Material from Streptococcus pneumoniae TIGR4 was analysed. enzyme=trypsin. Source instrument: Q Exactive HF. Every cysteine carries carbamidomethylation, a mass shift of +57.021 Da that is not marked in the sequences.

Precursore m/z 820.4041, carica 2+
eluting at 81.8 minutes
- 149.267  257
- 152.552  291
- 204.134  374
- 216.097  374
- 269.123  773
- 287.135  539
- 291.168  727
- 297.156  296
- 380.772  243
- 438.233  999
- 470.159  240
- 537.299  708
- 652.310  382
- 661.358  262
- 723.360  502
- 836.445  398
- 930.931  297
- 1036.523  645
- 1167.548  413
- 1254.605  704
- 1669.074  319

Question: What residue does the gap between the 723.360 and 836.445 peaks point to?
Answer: The gap equals 113.085 and corresponds to leucine or isoleucine (L/I), which has a residue mass of 113.084.

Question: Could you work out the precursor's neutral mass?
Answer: 1638.794 Da, i.e. (m/z − 1.00728) × 2.

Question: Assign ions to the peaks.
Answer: y(2)+ at 204.134; y(3)+ at 291.168; y(4)+ at 438.233; y(5)+ at 537.299; y(7)+ at 723.360; y(8)+ at 836.445; y(10)+ at 1036.523; y(12)+ at 1254.605; b(3)+ at 287.135; b(3)-H2O+ at 269.123; int. SQ at 216.097

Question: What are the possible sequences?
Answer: ASQVSMAELADVFSGK, probability 99%

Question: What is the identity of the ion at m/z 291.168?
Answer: The m/z 291.168 peak is y(3)+, meaning the last 3 residues (SGK), charge 1+.